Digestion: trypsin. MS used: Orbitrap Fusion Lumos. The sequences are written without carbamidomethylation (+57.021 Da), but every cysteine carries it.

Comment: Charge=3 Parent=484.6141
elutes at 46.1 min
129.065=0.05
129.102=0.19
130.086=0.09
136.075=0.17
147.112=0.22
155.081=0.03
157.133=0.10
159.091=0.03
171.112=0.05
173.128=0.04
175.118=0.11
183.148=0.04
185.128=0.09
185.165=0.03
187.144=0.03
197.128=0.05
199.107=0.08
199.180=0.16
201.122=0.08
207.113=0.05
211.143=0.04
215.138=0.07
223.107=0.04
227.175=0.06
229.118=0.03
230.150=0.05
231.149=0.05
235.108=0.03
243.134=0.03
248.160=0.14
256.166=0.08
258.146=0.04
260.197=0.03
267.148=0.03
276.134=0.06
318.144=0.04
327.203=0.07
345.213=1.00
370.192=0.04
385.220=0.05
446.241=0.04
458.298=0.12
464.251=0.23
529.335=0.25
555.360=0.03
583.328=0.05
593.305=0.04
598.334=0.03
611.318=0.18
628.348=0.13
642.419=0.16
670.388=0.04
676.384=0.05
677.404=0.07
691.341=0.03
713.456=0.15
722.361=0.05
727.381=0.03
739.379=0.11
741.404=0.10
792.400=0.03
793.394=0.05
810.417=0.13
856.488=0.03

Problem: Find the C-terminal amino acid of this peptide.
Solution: K = lysine.

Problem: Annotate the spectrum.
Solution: y1-18 = 129.102; y1-17 = 130.086; y1 = 147.112; internal-AL-28 = 157.133; internal-PT-28 = 171.112; internal-IP-28 = 183.148; internal-AL = 185.128; internal-PT = 199.107; internal-SF-28 = 207.113; internal-IP = 211.143; b2 = 230.150; internal-SF = 235.108; y2 = 248.160; y5-18(2+) = 256.166; internal-FQ = 276.134; y3-18 = 327.203; y3 = 345.213; b6(2+) = 370.192; b4-18 = 446.241; y4 = 458.298; b4 = 464.251; y5 = 529.335; a5 = 583.328; b5-18 = 593.305; b5 = 611.318; y6 = 642.419; y7 = 713.456; b6 = 739.379; b7-18 = 792.400; b7-17 = 793.394; b7 = 810.417

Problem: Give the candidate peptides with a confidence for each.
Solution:
* KTSFFQALAIPTK: 0.99

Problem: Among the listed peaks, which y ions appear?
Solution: y1, y2, y3, y4, y5, y6 and y7.